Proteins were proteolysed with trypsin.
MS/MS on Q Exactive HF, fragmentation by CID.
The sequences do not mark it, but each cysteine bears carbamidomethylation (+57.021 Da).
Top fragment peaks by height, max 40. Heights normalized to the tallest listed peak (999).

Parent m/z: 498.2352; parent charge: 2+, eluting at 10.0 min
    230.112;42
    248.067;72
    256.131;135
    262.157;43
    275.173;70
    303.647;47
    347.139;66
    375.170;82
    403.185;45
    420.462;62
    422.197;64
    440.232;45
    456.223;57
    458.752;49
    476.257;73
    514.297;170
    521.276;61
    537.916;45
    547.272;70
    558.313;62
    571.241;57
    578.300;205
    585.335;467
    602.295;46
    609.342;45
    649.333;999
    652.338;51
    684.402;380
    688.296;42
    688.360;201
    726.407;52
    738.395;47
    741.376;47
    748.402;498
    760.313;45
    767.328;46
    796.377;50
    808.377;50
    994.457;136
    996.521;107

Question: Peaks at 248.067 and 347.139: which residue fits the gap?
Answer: It works out to 99.072, which fits valine (V) (residue mass 99.068).

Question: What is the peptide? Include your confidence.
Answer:
* SCVAGVM[Oxidation]GAK, 99%

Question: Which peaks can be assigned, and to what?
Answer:
ion	m/z
y7	649.333
y8	748.402
y7-CH4SO	585.335
y8-CH4SO	684.402
y6	578.300
y6-CH4SO	514.297
int(AGVM[Oxidation])	375.170
b2	248.067
y3	275.173
b3	347.139
y5	521.276
b8-H2O	760.313

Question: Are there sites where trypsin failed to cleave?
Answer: No missed cleavages.

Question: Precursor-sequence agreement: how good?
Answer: Error -1.7 ppm vs. calculated m/z 498.2361.

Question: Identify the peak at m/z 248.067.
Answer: It is b2 at m/z 248.067: the first 2 residues (SC), charge 1+.